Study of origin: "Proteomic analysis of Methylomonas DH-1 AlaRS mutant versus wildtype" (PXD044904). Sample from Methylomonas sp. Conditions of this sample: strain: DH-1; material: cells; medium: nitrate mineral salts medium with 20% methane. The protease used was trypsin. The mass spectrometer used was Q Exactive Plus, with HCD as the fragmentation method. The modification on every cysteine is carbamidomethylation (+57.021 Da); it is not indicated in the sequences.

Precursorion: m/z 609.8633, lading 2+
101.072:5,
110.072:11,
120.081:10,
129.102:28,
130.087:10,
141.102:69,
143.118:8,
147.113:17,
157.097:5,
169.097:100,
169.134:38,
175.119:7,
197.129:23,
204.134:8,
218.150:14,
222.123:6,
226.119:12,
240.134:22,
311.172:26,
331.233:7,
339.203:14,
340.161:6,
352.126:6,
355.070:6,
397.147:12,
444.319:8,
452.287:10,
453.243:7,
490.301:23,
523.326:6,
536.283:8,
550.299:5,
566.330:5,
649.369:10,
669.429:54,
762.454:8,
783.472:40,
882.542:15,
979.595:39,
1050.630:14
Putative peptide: APAPVNPQLLAK
Chance of being right: 99%
Mods: none | Calculated mass: 1217.7132 Da | Matched intensity: 88% | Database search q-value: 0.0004
Explained peaks:
101.072:5 <Q immonium>,
110.072:11 <n/a>,
120.081:10 <n/a>,
129.102:28 <y1-H2O>,
130.087:10 <y1-NH3>,
141.102:69 <a2>,
143.118:8 <n/a>,
147.113:17 <y1>,
157.097:5 <n/a>,
169.097:100 <b2>,
169.134:38 <int. PV-CO>,
175.119:7 <n/a>,
197.129:23 <int. PV>,
204.134:8 <n/a>,
218.150:14 <y2>,
222.123:6 <b3-H2O>,
226.119:12 <int. PQ>,
240.134:22 <b3>,
311.172:26 <int. PVN>,
331.233:7 <y3>,
339.203:14 <int. PQL>,
340.161:6 <int. NPQ>,
352.126:6 <n/a>,
355.070:6 <n/a>,
397.147:12 <n/a>,
444.319:8 <y4>,
452.287:10 <int. PQLL>,
453.243:7 <int. NPQL>,
490.301:23 <y9²⁺>,
523.326:6 <int. PQLLA>,
536.283:8 <int. PVNPQ>,
550.299:5 <b6>,
566.330:5 <n/a>,
649.369:10 <int. PVNPQL>,
669.429:54 <y6>,
762.454:8 <n/a>,
783.472:40 <y7>,
882.542:15 <y8>,
979.595:39 <y9>,
1050.630:14 <y10>